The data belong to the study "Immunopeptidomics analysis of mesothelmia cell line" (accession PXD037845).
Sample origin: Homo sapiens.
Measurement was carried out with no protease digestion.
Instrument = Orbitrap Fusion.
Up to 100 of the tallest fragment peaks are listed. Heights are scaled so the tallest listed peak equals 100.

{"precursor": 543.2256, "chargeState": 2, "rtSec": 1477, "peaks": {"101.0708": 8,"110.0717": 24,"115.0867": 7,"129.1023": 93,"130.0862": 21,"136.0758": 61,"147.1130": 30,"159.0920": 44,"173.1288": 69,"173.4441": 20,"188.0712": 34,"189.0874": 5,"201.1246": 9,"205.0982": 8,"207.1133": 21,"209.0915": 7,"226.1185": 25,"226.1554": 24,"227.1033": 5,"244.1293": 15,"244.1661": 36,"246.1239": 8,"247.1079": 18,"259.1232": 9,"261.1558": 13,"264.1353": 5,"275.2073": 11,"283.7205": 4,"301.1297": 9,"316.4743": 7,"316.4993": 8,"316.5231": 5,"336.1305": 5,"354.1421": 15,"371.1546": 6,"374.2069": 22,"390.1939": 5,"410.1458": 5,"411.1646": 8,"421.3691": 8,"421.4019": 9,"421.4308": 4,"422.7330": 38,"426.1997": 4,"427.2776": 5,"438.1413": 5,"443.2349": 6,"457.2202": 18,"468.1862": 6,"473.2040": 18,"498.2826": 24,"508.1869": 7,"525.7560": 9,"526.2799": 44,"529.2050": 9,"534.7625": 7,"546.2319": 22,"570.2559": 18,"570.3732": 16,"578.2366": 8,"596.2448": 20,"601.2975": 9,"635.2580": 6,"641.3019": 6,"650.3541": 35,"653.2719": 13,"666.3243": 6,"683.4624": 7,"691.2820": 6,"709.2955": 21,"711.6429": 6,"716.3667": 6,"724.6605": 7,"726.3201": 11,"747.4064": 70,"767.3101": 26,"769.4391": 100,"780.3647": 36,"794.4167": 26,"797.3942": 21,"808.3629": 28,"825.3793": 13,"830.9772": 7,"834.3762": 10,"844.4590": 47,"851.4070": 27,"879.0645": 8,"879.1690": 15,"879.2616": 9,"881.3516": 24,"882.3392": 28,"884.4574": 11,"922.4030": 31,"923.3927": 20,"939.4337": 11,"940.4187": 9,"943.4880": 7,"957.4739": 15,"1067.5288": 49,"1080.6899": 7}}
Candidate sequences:
* SEHGGGAGNNW: 0.90
Molecular formula: C44H60N16O17 | Monoisotopic mass: 1084.4322 Da | Intensity explained: 12% | Cleavages seen: 7 of 10 | Neutral mass: 1084.437 Da
Identified fragments:
ion	m/z
Imm-H	110.0717
Imm-W	159.0920
a2	189.0874
y1	205.0982
y2-H2O	301.1297
b3-H2O	336.1305
b3	354.1421
b4	411.1646
b5	468.1862
b7-H2O	578.2366
b7	596.2448
b8-H2O	635.2580
b8	653.2719
b9	767.3101
b10	881.3516